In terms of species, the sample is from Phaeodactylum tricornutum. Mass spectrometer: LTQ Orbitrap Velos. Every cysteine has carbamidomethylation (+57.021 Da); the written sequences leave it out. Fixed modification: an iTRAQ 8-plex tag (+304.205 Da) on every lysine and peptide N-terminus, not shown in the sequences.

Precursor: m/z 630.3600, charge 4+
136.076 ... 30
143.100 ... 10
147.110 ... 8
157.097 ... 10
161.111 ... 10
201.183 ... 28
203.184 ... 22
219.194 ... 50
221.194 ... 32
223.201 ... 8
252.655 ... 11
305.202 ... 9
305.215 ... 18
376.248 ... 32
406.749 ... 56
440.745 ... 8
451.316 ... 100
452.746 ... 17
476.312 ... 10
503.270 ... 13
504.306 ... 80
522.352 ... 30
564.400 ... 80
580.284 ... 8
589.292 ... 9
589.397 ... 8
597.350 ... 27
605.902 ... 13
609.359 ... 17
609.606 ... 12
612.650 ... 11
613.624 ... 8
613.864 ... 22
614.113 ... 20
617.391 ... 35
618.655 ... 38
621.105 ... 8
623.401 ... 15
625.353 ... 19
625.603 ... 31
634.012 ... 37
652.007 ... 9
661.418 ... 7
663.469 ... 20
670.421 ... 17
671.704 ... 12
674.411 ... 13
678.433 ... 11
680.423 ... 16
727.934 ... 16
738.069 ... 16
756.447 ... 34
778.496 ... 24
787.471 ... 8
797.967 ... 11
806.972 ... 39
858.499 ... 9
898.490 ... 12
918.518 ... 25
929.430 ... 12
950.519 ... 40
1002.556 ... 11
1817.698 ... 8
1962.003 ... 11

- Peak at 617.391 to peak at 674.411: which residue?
  The interval measures 57.020 and matches glycine (G), residue mass 57.021.

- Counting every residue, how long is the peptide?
  It has 15 residues.

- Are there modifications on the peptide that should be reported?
  Modifications to report: none.

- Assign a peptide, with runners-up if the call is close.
  AQLGTMTGDEKDVLK [confident]

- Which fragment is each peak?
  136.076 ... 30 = ?
143.100 ... 10 = ?
147.110 ... 8 = ?
157.097 ... 10 = ?
161.111 ... 10 = ?
201.183 ... 28 = ?
203.184 ... 22 = ?
219.194 ... 50 = ?
221.194 ... 32 = ?
223.201 ... 8 = ?
252.655 ... 11 = ?
305.202 ... 9 = ?
305.215 ... 18 = whole tag
376.248 ... 32 = b1
406.749 ... 56 = ?
440.745 ... 8 = ?
451.316 ... 100 = y1
452.746 ... 17 = ?
476.312 ... 10 = a2
503.270 ... 13 = ?
504.306 ... 80 = b2
522.352 ... 30 = ?
564.400 ... 80 = y2
580.284 ... 8 = ?
589.292 ... 9 = ?
589.397 ... 8 = a3
597.350 ... 27 = ?
605.902 ... 13 = y5++
609.359 ... 17 = ?
609.606 ... 12 = ?
612.650 ... 11 = ?
613.624 ... 8 = ?
613.864 ... 22 = ?
614.113 ... 20 = ?
617.391 ... 35 = b3
618.655 ... 38 = ?
621.105 ... 8 = ?
623.401 ... 15 = ?
625.353 ... 19 = ?
625.603 ... 31 = ?
634.012 ... 37 = ?
652.007 ... 9 = ?
661.418 ... 7 = y6-H2O++
663.469 ... 20 = y3
670.421 ... 17 = y6++
671.704 ... 12 = ?
674.411 ... 13 = b4
678.433 ... 11 = ?
680.423 ... 16 = ?
727.934 ... 16 = y7++
738.069 ... 16 = ?
756.447 ... 34 = y8++
778.496 ... 24 = y4
787.471 ... 8 = ?
797.967 ... 11 = y9-H2O++
806.972 ... 39 = y9++
858.499 ... 9 = ?
898.490 ... 12 = ?
918.518 ... 25 = ?
929.430 ... 12 = ?
950.519 ... 40 = ?
1002.556 ... 11 = ?
1817.698 ... 8 = ?
1962.003 ... 11 = ?

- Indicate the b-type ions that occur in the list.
  b1, b2, b3 and b4.

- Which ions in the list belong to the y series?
  y1, y2, y3, y4, y5, y6, y7, y8 and y9.

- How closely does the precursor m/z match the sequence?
  That is an error of -5.2 ppm, since the calculated m/z is 630.3633.

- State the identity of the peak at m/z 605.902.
  m/z 605.902 is assigned as y5++, that is, the last 5 residues (KDVLK), charge 2+.